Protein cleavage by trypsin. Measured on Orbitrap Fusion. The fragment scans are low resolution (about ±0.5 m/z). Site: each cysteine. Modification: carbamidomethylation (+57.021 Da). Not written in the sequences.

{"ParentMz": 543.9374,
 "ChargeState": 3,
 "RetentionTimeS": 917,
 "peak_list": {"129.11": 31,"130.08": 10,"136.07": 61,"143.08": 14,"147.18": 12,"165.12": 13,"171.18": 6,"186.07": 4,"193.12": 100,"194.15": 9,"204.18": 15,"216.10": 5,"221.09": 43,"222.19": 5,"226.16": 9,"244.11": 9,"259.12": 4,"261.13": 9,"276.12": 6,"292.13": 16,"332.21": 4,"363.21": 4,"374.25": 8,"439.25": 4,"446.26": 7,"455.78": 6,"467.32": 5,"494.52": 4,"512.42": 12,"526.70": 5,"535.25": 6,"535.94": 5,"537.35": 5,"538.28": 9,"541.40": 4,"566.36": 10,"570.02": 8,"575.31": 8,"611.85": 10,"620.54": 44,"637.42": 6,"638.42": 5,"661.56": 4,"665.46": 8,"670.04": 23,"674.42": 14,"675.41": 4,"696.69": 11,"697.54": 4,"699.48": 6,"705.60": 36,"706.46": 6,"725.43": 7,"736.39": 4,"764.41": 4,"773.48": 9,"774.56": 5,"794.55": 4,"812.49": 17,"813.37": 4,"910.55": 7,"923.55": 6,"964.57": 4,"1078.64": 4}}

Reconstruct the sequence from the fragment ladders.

Precursor m/z 543.9374, charge 3+, neutral mass 1628.790 Da.

y series, read from the C-terminus, starting from water plus a proton (19.018):
y1 147.18: +128.16 = K/Q
y2 261.13: +113.95 = N
y3 332.21: +71.08 = A
y4 446.26: +114.05 = N
y5 575.31: +129.05 = E
y6 674.42: +99.11 = V
y7 773.48: +99.06 = V
y8 910.55: +137.07 = H
Spacing between the final y ion and MH+: 719.25 = residues left unassigned

Reading the b ions from the N-terminus, with a proton (1.007) as the start:
b2 221.09: +220.08 = a gap (could be G + Y, in either order)
b3 292.13: +71.04 = A

From b 292.13, y 910.55 and the neutral mass: 428.12 = residues left unassigned

These steps get as far as <220.08>A<428.12>HVVENAN(K/Q), leaving the gaps open.

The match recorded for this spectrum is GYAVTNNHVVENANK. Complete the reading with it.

220.08: GY, 220.085 by calculation
428.12: VTNN, 428.202 by calculation
Calculated mass 1628.791 Da; observed 1628.790 Da.

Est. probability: 99%
Interpreted peaks:
| m/z | ion |
|---|---|
| 147.18 | y1 |
| 261.13 | y2 |
| 332.21 | y3 |
| 446.26 | y4 |
| 575.31 | y5 |
| 674.42 | y6 |
| 773.48 | y7 |
| 910.55 | y8 |
| 455.78 | y8^2+ |
| 570.02 | y10^2+ |
| 620.54 | y11^2+ |
| 670.04 | y12^2+ |
| 705.60 | y13^2+ |
| 221.09 | b2 |
| 292.13 | b3 |
| 129.11 | y1-18 |
| 244.11 | y2-17 |
| 193.12 | a2 |
| 363.21 | a4 |
| 538.28 | p-18^3+ |
| 136.07 | immonium Y |
| 675.41 | y6 M+1 |
| 774.56 | y7 M+1 |